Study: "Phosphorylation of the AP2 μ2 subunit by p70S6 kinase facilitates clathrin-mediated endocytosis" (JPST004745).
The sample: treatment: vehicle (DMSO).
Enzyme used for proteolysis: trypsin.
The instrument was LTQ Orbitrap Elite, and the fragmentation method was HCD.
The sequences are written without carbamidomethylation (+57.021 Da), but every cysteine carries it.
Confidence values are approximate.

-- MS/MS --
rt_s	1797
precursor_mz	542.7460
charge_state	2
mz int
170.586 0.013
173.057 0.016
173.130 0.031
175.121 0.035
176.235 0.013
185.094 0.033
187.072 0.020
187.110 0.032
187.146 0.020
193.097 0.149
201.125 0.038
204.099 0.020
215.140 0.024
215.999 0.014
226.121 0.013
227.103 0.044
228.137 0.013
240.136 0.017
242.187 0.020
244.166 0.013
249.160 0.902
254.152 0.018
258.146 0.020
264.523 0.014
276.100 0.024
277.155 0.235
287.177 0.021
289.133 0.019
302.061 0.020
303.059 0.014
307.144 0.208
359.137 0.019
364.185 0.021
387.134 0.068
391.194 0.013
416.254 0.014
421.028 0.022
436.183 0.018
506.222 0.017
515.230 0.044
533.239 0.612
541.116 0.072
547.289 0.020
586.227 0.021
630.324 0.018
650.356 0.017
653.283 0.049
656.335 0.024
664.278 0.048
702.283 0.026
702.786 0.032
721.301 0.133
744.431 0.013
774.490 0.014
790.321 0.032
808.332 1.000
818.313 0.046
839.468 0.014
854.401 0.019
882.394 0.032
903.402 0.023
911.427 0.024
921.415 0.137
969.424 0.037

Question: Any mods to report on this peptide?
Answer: The answer is no.

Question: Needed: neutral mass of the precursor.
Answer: The neutral mass is 1083.477 Da, from (m/z − 1.00728) × 2.

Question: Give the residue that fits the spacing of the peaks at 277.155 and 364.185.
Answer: The distance between the peaks is 87.030, which fits the residue mass of serine (S), 87.032.

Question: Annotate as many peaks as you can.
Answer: 307.144 -> y2, 436.183 -> y3, 533.239 -> y4, 664.278 -> y5, 721.301 -> y6, 808.332 -> y7, 921.415 -> y8, 277.155 -> b2, 364.185 -> b3, 289.133 -> y2-18, 515.230 -> y4-18, 790.321 -> y7-18, 903.402 -> y8-18, 249.160 -> a2, 173.130 -> internal LS-28, 201.125 -> internal LS, 227.103 -> internal PE, 240.136 -> internal LSG-18, 258.146 -> internal LSG, 276.100 -> internal SGM, 387.134 -> internal PEC

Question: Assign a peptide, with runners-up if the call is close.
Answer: YLSGMPECK (confidence 0.99)

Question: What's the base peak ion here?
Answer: The peak at m/z 808.332 is assigned to y7, which represents the last 7 residues (SGMPECK), charge 1+.

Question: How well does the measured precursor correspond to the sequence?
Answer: Calculation gives m/z 542.7437, hence an error of +4.2 ppm.